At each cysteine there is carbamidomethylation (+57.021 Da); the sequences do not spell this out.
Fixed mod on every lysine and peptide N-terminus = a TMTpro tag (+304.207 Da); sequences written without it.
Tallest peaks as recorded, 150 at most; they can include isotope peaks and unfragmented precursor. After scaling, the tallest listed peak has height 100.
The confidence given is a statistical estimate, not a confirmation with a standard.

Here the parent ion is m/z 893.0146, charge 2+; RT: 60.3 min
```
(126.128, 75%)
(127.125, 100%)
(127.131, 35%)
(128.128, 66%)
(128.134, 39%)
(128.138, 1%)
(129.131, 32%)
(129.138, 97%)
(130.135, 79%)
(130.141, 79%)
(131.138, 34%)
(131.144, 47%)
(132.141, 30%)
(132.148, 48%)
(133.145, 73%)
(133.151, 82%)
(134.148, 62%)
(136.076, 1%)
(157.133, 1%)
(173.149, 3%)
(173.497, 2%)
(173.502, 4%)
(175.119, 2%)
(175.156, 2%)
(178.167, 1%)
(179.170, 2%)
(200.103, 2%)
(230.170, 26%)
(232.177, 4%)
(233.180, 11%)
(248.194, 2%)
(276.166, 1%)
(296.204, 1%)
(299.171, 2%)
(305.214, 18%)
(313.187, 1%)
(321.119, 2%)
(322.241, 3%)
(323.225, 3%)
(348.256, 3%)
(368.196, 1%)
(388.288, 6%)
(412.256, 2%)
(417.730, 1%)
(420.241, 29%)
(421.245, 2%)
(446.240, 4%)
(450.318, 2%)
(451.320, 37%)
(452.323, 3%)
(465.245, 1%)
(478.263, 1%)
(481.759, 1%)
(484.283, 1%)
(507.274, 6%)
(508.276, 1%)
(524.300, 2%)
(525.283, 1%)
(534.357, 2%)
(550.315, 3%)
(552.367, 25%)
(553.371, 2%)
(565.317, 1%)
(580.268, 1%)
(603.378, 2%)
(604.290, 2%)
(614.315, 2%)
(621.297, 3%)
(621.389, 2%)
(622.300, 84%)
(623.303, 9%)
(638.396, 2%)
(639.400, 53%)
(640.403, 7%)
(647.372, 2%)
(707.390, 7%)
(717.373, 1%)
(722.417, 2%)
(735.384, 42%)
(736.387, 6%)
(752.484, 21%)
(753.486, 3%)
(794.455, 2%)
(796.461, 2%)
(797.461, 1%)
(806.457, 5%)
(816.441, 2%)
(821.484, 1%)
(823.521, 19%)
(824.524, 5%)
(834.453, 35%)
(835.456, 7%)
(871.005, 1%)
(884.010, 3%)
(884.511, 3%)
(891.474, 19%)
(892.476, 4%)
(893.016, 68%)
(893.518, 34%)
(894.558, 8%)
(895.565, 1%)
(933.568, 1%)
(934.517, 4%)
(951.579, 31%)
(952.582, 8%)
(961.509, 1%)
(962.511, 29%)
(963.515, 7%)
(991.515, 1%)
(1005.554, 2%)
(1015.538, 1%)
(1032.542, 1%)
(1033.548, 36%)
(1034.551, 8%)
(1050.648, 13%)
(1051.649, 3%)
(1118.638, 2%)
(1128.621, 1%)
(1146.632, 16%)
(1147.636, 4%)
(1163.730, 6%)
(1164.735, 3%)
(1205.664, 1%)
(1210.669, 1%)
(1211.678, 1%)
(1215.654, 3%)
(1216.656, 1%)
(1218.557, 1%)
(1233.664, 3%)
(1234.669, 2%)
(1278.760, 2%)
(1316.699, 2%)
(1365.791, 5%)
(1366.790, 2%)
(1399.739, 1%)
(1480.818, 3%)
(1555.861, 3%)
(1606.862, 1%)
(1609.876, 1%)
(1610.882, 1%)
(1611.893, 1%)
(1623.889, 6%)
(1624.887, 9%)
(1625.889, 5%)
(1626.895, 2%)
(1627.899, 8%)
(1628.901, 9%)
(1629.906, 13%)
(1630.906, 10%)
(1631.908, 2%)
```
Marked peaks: 451.320 [y1]; 552.367 [y2]; 639.400 [y3]; 752.484 [y4]; 823.521 [y5]; 951.579 [y7]; 1050.648 [y8]; 1163.730 [y9]; 1278.760 [y10]; 1365.791 [y11]; 420.241 [b1]; 507.274 [b2]; 622.300 [b3]; 735.384 [b4]; 834.453 [b5]; 962.511 [b7]; 1033.548 [b8]; 1146.632 [b9]; 1233.664 [b10]; 534.357 [y2-H2O]; 621.389 [y3-H2O]; 933.568 [y7-H2O]; 604.290 [b3-H2O]; 717.373 [b4-H2O]; 816.441 [b5-H2O]; 1015.538 [b8-H2O]; 1128.621 [b9-H2O]; 1215.654 [b10-H2O]; 1316.699 [b11-H2O]; 707.390 [a4]; 806.457 [a5]; 934.517 [a7]; 1005.554 [a8]; 1118.638 [a9]; 1205.664 [a10]; 884.010 [p-H2O++]; 893.016 [p++]; 200.103 [internal GAA]; 299.171 [internal VGAA]; 313.187 [internal GAAI]; 305.214 [cleaved tag]; 126.128 [tag reporter]; 127.125 [tag reporter]; 127.131 [tag reporter]; 128.128 [tag reporter]; 128.134 [tag reporter]; 128.138 [tag reporter]; 129.131 [tag reporter]; 129.138 [tag reporter]; 130.135 [tag reporter]; 130.141 [tag reporter]; 131.138 [tag reporter]; 131.144 [tag reporter]; 132.141 [tag reporter]; 132.148 [tag reporter]; 133.145 [tag reporter]; 133.151 [tag reporter]; 134.148 [tag reporter]; 421.245 [b1 isotope]; 452.323 [y1 isotope]; 508.276 [b2 isotope]; 553.371 [y2 isotope]; 623.303 [b3 isotope]; 640.403 [y3 isotope]; 736.387 [b4 isotope]; 753.486 [y4 isotope]; 824.524 [y5 isotope]; 835.456 [b5 isotope]; 884.511 [p-H2O++ isotope]; 893.518 [p++ isotope]; 952.582 [y7 isotope]; 963.515 [b7 isotope]; 1034.551 [b8 isotope]; 1051.649 [y8 isotope]; 1147.636 [b9 isotope]; 1164.735 [y9 isotope]; 1216.656 [b10-H2O isotope]; 1234.669 [b10 isotope]; 1366.790 [y11 isotope]
Interpretation: DSDIVGAAISTK
Confidence in the match: 99%
Modifications: only the fixed ones | Explained intensity: 88% | Bonds covered: 10 of 11

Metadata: The biological material was derived from Rattus norvegicus. The sample: material: whole brain. Enzyme: trypsin. Fragment spectra were generated by HCD and measured on Orbitrap Fusion.